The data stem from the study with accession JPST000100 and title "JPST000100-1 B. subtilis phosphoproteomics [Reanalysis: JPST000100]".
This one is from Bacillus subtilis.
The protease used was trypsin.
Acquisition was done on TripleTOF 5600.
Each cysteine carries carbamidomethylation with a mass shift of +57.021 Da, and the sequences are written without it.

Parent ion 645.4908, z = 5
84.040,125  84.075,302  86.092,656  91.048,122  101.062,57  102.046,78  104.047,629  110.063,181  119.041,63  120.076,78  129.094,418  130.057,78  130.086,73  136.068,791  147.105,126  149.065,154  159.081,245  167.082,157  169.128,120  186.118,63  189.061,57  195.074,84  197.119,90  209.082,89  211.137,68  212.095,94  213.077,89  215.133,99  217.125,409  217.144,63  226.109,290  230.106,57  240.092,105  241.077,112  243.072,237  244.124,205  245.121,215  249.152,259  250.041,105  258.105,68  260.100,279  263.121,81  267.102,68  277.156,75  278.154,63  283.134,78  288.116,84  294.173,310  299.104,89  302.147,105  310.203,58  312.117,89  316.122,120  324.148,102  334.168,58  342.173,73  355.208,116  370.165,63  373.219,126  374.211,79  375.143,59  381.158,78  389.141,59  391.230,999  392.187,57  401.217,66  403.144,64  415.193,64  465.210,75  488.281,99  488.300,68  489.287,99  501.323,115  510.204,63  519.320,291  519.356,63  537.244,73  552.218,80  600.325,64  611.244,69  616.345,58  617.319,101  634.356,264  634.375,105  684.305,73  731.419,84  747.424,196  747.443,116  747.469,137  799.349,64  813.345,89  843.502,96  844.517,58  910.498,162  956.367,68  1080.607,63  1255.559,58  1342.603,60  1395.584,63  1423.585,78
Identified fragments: {"y3 +PFK": 391.230, "y4 +K": 519.320, "y5 +D": 634.356, "y6 +I": 747.443, "y7 +Y": 910.498, "y9 +GL": 1080.607, "y15+++": 617.319, "b3 +MQE": 389.141, "y1-NH3": 130.086, "y2-NH3": 277.156, "y3-NH3": 374.211, "y5-H2O": 616.345}
Call: MQEAS(ph)NGKDTMTGHWEIM(ox)GLYIDKPFK
P(correct): 0.45
Could also be: MQEAS(ph)NGKDTM(ox)TGHWEIMGLYIDKPFK - 0.20; MQEASNGKDT(ph)M(ox)TGHWEIMGLYIDKPFK - 0.15; MQEASNGKDTM(ox)T(ph)GHWEIMGLYIDKPFK - 0.10
Too few site-determining ions to place the modification firmly.
Protein match: Phosphopentomutase (drm, P46353) | Location: 78-104